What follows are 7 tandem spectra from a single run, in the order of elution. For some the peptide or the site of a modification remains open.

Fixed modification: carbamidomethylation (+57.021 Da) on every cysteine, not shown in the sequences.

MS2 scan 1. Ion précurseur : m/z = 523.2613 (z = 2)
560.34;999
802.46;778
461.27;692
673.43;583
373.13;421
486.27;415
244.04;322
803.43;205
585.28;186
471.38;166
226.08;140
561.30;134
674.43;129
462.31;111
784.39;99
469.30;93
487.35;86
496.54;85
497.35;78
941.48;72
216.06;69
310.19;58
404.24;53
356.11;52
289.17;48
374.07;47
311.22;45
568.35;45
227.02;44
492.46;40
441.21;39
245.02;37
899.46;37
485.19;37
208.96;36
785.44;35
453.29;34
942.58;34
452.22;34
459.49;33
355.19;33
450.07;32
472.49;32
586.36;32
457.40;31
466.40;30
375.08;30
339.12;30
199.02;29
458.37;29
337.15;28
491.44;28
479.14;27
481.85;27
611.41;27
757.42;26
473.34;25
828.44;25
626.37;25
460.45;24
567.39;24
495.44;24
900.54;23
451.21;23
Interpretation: NEEIVGDAAK 99%
PTMs: none | Theoretical neutral mass: 1044.5088 Da | Cleavages seen: 8 of 9 | Taxon: Mesomycoplasma hyopneumoniae | Observed mass: 1044.508 Da
Ion assignments: 216.06 (a2), 226.08 (b2-H2O), 244.04 (b2), 289.17 (y3), 355.19 (b3-H2O), 356.11 (b3-NH3), 373.13 (b3), 374.07 (b3+i), 404.24 (y4), 461.27 (y5), 462.31 (y5+i), 469.30 (b4-NH3), 486.27 (b4), 487.35 (b4+i), 560.34 (y6), 561.30 (y6+i), 567.39 (b5-H2O), 568.35 (b5-NH3), 585.28 (b5), 586.36 (b5+i), 673.43 (y7), 674.43 (y7+i), 757.42 (b7), 784.39 (y8-H2O), 802.46 (y8), 803.43 (y8+i), 828.44 (b8), 899.46 (b9), 900.54 (b9+i)

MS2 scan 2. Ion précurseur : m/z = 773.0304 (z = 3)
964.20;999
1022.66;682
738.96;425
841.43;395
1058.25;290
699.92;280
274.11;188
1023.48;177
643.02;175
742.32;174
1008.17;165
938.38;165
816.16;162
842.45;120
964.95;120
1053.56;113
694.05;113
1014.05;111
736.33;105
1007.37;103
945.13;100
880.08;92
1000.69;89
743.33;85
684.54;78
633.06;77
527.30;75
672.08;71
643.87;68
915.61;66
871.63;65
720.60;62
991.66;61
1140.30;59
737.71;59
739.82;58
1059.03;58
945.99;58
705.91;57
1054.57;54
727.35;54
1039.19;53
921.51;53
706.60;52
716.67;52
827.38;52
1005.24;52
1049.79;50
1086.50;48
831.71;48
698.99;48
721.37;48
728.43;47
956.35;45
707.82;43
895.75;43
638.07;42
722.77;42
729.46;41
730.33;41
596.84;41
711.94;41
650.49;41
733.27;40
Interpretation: none found
Observed mass: 2316.069 Da

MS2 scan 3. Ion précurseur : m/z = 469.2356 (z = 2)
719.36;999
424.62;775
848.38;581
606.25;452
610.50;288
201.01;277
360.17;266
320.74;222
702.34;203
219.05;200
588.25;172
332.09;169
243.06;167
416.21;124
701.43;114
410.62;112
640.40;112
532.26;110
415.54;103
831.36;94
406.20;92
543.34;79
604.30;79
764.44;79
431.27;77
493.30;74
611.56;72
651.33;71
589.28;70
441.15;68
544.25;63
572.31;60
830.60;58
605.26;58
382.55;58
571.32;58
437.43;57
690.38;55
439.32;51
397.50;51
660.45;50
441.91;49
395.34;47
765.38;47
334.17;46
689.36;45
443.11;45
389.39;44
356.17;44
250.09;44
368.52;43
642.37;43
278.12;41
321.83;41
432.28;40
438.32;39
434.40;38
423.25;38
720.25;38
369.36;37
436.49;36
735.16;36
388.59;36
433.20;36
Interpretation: NYQSLLEA 99%
PTMs: none | Theoretical neutral mass: 936.4553 Da | Cleavages seen: 6 of 7 | Taxon: Mesomycoplasma hyopneumoniae | Observed mass: 936.457 Da
Ion assignments: 201.01 (y2-H2O), 219.05 (y2), 250.09 (a2), 278.12 (b2), 332.09 (y3), 406.20 (b3), 493.30 (b4), 532.26 (y5), 588.25 (b5-H2O), 606.25 (b5), 642.37 (y6-H2O), 702.34 (b6-NH3), 719.36 (b6), 720.25 (b6+i), 831.36 (b7-NH3), 848.38 (b7)

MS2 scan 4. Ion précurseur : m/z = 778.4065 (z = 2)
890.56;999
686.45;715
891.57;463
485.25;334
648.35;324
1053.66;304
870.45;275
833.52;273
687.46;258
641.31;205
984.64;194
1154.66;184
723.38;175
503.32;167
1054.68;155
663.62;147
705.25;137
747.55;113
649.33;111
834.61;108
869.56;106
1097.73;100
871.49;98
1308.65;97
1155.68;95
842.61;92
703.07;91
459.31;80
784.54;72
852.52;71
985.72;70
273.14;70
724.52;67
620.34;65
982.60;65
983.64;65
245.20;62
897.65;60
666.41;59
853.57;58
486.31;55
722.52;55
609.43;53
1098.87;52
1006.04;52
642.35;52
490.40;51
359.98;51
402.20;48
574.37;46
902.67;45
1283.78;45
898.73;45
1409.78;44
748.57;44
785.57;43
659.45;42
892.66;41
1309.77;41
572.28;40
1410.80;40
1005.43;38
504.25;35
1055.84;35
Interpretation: TENNN(deam)IFLTTIFK 60% / something else 40%
Observed mass: 1554.798 Da
Ion assignments: 459.31 (b4), 490.40 (y4-H2O), 574.37 (b5), 609.43 (y5), 659.45 (a6), 663.62 (y11^2), 722.52 (y6), 852.52 (y7-NH3), 869.56 (y7), 982.60 (y8), 1097.73 (y9), 1098.87 (y9+i), 1308.65 (y11-NH3), 1309.77 (y11-NH3+i), 1409.78 (b12), 1410.80 (b12+i)

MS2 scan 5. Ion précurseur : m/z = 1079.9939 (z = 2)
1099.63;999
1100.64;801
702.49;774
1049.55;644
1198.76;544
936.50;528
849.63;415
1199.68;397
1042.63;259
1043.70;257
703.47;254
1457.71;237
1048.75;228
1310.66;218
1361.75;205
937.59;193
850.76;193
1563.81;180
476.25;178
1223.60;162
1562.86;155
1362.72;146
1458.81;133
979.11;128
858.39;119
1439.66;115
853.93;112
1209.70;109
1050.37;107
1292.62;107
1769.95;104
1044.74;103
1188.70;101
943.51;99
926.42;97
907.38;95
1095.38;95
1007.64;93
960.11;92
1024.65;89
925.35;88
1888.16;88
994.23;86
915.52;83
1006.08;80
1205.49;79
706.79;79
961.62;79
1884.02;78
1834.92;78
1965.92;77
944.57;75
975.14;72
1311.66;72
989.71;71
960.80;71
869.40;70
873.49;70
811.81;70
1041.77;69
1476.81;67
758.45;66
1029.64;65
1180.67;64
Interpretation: ADDFFSN(deam)YVYSFPESLTR 90%
PTMs: deamidation on N7 | Theoretical neutral mass: 2157.9531 Da | Cleavages seen: 10 of 17 | Taxon: Mesomycoplasma hyopneumoniae | Observed mass: 2157.973 Da
Ion assignments: 476.25 (y4), 702.49 (y6), 703.47 (y6+i), 849.63 (y7), 850.76 (y7+i), 936.50 (y8), 937.59 (y8+i), 943.51 (b8-H2O), 961.62 (b8), 1099.63 (y9), 1100.64 (y9+i), 1180.67 (y10-H2O), 1198.76 (y10), 1199.68 (y10+i), 1205.49 (b10-H2O), 1223.60 (b10), 1292.62 (b11-H2O), 1310.66 (b11), 1311.66 (b11+i), 1361.75 (y11), 1362.72 (y11+i), 1439.66 (b12-H2O), 1457.71 (b12), 1476.81 (y12), 1563.81 (y13), 1884.02 (b16)

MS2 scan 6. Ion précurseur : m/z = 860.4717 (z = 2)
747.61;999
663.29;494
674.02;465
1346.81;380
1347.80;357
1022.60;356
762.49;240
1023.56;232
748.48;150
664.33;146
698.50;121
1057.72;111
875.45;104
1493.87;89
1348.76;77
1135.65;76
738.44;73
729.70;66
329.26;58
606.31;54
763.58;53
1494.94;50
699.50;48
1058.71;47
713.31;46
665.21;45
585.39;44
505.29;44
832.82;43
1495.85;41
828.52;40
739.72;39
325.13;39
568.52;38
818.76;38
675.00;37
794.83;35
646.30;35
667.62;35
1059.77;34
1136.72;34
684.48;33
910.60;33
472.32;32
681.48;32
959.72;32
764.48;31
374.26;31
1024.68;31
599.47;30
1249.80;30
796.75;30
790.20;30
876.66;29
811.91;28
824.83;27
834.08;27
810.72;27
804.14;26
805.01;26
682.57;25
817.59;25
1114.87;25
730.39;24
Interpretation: ILFPNIFLVGTDNEK 99%
PTMs: none | Theoretical neutral mass: 1718.9243 Da | Cleavages seen: 11 of 14 | Taxon: Mesomycoplasma hyopneumoniae | Observed mass: 1718.929 Da
Ion assignments: 374.26 (b3), 505.29 (y4), 585.39 (b5), 606.31 (y5), 646.30 (y6-NH3), 663.29 (y6), 664.33 (y6+i), 674.02 (y12^2), 681.48 (b6-NH3), 698.50 (b6), 699.50 (b6+i), 747.61 (y13^2), 762.49 (y7), 763.58 (y7+i), 804.14 (y14^2), 817.59 (a7), 828.52 (b7-NH3), 875.45 (y8), 1022.60 (y9), 1023.56 (y9+i), 1057.72 (b9), 1058.71 (b9+i), 1114.87 (b10), 1135.65 (y10), 1136.72 (y10+i), 1249.80 (y11), 1346.81 (y12), 1347.80 (y12+i), 1493.87 (y13), 1494.94 (y13+i)

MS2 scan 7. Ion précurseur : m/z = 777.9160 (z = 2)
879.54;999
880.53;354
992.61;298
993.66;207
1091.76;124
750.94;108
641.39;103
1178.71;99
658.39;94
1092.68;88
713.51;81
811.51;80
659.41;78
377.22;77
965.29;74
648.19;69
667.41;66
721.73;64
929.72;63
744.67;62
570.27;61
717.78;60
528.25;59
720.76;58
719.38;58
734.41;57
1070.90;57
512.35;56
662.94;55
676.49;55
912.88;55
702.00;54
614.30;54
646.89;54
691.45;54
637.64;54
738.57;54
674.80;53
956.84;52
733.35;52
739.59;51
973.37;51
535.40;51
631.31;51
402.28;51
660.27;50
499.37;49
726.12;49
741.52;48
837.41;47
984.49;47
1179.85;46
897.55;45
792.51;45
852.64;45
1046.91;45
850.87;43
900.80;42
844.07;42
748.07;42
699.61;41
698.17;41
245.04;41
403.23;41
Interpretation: FN(deam)NSVIPIVEFFK 65% / FNN(deam)SVIPIVEFFK 30%
Taxon: Mesomycoplasma hyopneumoniae | Observed mass: 1553.817 Da
Ion assignments (best match): 245.04 (b2-H2O), 377.22 (b3), 570.27 (y4), 646.89 (y11^2), 658.39 (b6-H2O), 676.49 (b6), 879.54 (y7), 880.53 (y7+i), 992.61 (y8), 993.66 (y8+i), 1091.76 (y9), 1092.68 (y9+i), 1178.71 (y10), 1179.85 (y10+i)

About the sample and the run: Species listed for the study: Mesomycoplasma hyopneumoniae 232 and Mycoplasma feriruminatoris. Washed cell pellets lysed in urea or SDS (FASP) buffer, reduced, alkylated, digested with Lys-C then trypsin, C18 desalted; nanoLC C18 120 min gradient on LTQ-Orbitrap Velos Pro, positive DDA top-20 CID. Experimental condition: strain: 232; material: cells; medium: Hayflick medium without glucose with 0.5% sodium pyruvate; time: 48 h growth. The protease used was trypsin. Spectra were recorded on LTQ Orbitrap Velos using CID fragmentation. Expect fragment mass errors of up to 0.5 m/z.